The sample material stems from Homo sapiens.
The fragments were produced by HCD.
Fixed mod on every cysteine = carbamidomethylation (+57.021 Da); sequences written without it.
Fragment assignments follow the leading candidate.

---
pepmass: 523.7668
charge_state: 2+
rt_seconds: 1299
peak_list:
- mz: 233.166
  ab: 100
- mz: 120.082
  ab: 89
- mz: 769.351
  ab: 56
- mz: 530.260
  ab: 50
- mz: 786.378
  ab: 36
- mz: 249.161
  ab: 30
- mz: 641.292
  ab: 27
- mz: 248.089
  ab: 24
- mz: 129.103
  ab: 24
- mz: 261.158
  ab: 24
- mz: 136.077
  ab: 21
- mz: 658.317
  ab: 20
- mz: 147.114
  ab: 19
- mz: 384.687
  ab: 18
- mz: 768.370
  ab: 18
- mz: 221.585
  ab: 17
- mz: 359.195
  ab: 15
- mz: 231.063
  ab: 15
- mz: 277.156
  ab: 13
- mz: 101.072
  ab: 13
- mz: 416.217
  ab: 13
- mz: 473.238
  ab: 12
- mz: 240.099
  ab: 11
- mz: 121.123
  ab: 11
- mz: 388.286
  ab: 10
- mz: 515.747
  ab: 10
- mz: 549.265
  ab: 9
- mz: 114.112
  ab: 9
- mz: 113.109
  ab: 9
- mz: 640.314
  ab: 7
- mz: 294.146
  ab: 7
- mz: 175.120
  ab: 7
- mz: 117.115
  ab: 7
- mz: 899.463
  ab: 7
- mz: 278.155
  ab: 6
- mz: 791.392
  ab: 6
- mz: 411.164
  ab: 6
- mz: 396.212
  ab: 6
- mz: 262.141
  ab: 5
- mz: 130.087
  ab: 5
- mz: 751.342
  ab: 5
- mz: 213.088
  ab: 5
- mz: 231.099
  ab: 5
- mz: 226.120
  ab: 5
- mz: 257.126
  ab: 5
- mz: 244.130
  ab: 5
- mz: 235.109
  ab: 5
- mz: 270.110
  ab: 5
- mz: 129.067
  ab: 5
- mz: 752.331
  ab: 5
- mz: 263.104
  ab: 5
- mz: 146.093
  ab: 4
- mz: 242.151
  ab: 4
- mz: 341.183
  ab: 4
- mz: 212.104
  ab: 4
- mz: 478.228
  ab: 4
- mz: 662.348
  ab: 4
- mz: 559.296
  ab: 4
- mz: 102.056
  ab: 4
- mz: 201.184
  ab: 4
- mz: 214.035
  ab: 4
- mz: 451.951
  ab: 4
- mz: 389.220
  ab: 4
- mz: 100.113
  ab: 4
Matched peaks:
| m/z | ion |
|---|---|
| 233.166 | a2 |
| 120.082 | imm(F) |
| 769.351 | y8-NH3 |
| 530.260 | y6 |
| 786.378 | y8 |
| 641.292 | y7-NH3 |
| 129.103 | y1-H2O |
| 261.158 | b2 |
| 658.317 | y7 |
| 147.114 | y1 |
| 384.687 | y8-H2O++ |
| 768.370 | b8-NH3 |
| 359.195 | y3 |
| 101.072 | imm(Q) |
| 416.217 | y4 |
| 473.238 | y5 |
| 640.314 | y7-H2O |
| 899.463 | y9 |
| 262.141 | y2 |
| 130.087 | y1-NH3 |
| 213.088 | int PD |
| 257.126 | int QQ |
| 244.130 | y2-H2O |
| 270.110 | int GPD |
| 242.151 | int IQ |
| 341.183 | y3-H2O |
| 212.104 | int GGP |
| 389.220 | b3 |
Top hit: FIQQGGGPDK (99%)
Modifications: none
Chemical formula: C46H71N13O15
Calculated mass: 1045.5193 Da
Error: -0.2 ppm
Source protein: ATP-dependent RNA helicase DDX1 (DDX1, Q92499)
Protein's organism: Homo sapiens
Neutral mass: 1045.519 Da
Stretches of unproven order: none